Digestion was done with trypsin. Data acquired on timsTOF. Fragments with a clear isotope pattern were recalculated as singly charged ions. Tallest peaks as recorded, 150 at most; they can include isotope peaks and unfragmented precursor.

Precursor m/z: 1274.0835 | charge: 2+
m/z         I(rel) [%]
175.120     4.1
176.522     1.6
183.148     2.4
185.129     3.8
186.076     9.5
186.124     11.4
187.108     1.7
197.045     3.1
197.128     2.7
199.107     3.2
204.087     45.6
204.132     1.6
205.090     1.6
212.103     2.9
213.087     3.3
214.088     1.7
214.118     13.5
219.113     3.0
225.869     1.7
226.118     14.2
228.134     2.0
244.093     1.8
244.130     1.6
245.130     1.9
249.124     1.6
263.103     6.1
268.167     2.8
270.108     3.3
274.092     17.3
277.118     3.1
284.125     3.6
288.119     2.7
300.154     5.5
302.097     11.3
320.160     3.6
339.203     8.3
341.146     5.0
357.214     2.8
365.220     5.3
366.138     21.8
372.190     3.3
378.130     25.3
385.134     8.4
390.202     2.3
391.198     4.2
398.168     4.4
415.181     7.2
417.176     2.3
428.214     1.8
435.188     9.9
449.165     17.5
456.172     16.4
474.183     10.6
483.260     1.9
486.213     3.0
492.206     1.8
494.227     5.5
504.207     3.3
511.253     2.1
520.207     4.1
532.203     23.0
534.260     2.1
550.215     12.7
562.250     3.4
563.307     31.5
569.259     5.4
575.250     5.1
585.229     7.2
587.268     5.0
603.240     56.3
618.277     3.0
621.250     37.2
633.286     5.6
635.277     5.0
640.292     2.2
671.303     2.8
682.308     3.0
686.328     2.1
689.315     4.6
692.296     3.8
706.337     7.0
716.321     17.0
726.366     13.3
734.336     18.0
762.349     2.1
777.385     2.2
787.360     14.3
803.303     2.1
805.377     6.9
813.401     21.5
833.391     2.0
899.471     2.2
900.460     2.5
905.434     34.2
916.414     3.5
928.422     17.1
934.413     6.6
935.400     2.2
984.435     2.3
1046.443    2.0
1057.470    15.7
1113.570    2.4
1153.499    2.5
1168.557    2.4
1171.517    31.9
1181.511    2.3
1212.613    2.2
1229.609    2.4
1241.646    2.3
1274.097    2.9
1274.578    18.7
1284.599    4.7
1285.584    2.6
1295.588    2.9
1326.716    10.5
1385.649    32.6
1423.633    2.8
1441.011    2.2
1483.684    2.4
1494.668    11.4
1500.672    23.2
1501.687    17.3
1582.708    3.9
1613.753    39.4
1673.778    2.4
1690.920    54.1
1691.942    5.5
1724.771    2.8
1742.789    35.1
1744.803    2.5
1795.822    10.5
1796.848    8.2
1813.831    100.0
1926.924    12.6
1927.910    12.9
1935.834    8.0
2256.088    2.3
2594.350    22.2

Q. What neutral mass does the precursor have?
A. 2546.152 Da, which is the difference m/z − 1.00728 multiplied by 2.

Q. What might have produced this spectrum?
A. TAFDDAIAELDTLNEDSYKDSTL, probability 99%

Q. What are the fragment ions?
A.
563.307	y5
726.366	y6
813.401	y7
928.422	y8
1057.470	y9
1171.517	y10
1284.599	y11
1385.649	y12
1500.672	y13
1613.753	y14
1742.789	y15
1813.831	y16
1926.924	y17
320.160	b3
435.188	b4
550.215	b5
621.250	b6
734.336	b7
805.377	b8
934.413	b9
1153.499	y10-H2O
1724.771	y15-H2O
1795.822	y16-H2O
417.176	b4-H2O
532.203	b5-H2O
603.240	b6-H2O
716.321	b7-H2O
787.360	b8-H2O
916.414	b9-H2O
706.337	a7
185.129	internal-AI
219.113	internal-AF
228.134	internal-LN
244.093	internal-NE
244.130	internal-KD
263.103	internal-FD
300.154	internal-DAI
302.097	internal-DDA
378.130	internal-FDD
415.181	internal-DDAI
449.165	internal-AFDD
494.227	internal-DSYK
1501.687	y13+i

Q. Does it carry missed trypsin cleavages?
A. Missed cleavages: 1; C-terminal to K19.

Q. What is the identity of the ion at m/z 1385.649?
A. m/z: 1385.649 | Ion: y12 | Description: the last 12 residues (TLNEDSYKDSTL), charge 1+